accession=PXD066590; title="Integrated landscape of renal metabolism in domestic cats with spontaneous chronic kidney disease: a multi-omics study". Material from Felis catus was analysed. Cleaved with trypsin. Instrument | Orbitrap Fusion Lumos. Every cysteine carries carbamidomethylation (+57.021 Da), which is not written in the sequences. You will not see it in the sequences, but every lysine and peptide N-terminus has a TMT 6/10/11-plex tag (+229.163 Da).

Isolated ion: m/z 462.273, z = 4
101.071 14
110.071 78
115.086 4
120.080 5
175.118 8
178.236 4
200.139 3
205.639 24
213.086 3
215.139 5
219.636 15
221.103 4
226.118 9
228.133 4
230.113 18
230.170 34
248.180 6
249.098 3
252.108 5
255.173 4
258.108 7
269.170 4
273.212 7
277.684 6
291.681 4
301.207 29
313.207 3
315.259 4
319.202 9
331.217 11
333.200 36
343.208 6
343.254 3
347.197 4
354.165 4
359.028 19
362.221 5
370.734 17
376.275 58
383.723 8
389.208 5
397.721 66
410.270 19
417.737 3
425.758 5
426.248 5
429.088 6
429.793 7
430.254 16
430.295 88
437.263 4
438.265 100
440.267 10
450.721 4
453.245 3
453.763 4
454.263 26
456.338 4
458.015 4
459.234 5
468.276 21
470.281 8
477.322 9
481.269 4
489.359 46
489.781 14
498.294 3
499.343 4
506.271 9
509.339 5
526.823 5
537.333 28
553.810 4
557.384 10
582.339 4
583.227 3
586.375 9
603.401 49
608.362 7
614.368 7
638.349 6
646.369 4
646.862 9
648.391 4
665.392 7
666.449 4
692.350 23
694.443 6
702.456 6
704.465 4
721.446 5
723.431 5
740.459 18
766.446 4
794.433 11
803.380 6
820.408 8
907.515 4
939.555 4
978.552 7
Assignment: AHVQEIAQHNLK
ID confidence: very strong
Formula: C76[13C]8H138N22[15N]2O22; Intensity explained: 64%; Backbone bonds with an ion: 11 of 11; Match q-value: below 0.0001; Organism: Felis catus; Order not fixed by the main ion series: none
Fragment ions: [(101.07, "imm(Q)"), (110.07, "imm(H)"), (200.14, "VQ-CO internal"), (219.64, "b2++"), (228.13, "VQ internal"), (230.11, "QE-CO internal"), (230.17, "tag ion"), (252.11, "HN internal"), (258.11, "QE internal"), (269.17, "b3++"), (273.21, "a1"), (301.21, "b1"), (333.20, "b4++"), (362.22, "y4-NH3++"), (370.73, "y4++"), (376.28, "y1"), (389.21, "b5-NH3++"), (397.72, "b5++"), (410.27, "a2"), (426.25, "y5-NH3++"), (438.27, "b2"), (453.25, "b10+++"), (454.26, "b6++"), (458.02, "precursor-NH3++++"), (470.28, "y6++"), (481.27, "b7-NH3++"), (489.36, "y2"), (489.78, "b7++"), (509.34, "a3"), (526.82, "y7++"), (537.33, "b3"), (553.81, "b8++"), (582.34, "y8-H2O++"), (586.38, "y3-NH3"), (603.40, "y3"), (646.37, "y9-H2O++"), (646.86, "y9-NH3++"), (665.39, "b4"), (723.43, "y4-NH3"), (740.46, "y4"), (794.43, "b5"), (907.52, "b6"), (939.56, "y6"), (978.55, "b7")]